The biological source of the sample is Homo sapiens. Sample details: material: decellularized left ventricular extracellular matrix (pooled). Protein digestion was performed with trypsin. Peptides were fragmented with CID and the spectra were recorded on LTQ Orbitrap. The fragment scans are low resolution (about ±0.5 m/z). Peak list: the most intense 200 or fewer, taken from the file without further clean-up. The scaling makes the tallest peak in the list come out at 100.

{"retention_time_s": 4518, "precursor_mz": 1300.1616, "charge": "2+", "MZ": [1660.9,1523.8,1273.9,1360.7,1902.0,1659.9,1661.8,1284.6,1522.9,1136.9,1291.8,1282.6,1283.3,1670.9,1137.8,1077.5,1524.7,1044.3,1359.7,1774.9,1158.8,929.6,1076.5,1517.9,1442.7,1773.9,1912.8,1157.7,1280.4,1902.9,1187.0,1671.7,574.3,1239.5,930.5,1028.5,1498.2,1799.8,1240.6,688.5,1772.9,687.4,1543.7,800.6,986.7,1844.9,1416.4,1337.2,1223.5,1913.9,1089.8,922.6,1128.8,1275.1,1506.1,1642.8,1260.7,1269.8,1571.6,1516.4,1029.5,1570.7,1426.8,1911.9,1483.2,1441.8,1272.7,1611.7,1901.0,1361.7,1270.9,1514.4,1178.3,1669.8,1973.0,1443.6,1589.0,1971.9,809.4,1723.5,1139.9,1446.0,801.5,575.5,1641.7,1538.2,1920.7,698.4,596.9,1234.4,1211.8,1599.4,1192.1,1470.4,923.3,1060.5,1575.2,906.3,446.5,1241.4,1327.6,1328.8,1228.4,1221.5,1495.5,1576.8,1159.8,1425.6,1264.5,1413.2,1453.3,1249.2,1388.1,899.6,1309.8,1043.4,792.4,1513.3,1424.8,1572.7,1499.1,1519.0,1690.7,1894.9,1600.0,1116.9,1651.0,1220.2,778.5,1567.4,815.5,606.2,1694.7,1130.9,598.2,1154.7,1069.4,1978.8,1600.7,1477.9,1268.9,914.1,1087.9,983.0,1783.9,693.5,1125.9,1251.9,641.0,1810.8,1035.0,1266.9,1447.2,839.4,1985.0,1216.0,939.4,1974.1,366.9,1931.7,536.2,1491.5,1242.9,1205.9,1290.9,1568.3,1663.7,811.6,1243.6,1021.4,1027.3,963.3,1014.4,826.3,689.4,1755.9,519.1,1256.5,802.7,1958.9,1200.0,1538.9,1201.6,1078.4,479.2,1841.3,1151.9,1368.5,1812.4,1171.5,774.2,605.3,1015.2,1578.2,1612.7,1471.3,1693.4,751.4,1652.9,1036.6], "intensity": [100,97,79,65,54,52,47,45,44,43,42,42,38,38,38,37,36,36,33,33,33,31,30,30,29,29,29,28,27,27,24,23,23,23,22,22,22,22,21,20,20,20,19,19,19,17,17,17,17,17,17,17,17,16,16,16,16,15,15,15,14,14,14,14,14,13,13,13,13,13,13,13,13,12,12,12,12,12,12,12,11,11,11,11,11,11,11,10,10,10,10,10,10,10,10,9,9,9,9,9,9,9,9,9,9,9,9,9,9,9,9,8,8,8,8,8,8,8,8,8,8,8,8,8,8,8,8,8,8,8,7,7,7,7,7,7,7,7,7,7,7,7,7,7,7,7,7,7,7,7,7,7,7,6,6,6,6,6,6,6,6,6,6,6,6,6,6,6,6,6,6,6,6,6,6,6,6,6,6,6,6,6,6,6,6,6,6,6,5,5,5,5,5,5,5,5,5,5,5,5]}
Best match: NLVWN(deam)AGALHYSDEVEIIQGLTR
Reliability: long shot
Also possible: NLVWNAGALHYSDEVEIIQ(deam)GLTR, long shot
The doubt is over which residue is modified.
Observed mass: 2598.309 Da
Assignments (top candidate):
446.5: y4
574.3: y5
687.4: y6
800.6: y7
929.6: y8
1028.5: y9
1157.7: y10
1272.7: y11
1359.7: y12
1522.9: y13
1659.9: y14
1772.9: y15
1901.0: y17
1971.9: y18
986.7: y18^2+
1044.3: y19^2+
1136.9: y20^2+
1077.5: b10
1327.6: b12
1442.7: b13
1670.9: b15
1799.8: b16
1912.8: b17
1755.9: y15-NH3
809.4: b8-H2O
1060.5: b10-NH3
1223.5: b11-NH3
1425.6: b13-NH3
1652.9: b15-H2O
1894.9: b17-H2O
922.6: b9-H2O or y16^2+
1642.8: y14-NH3 or a15
575.5: y5 M+1
801.5: y7 M+1
930.5: y8 M+1
1029.5: y9 M+1
1078.4: b10 M+1
1328.8: b12 M+1
1443.6: b13 M+1
1671.7: b15 M+1
1913.9: b17 M+1
1973.0: y18 M+1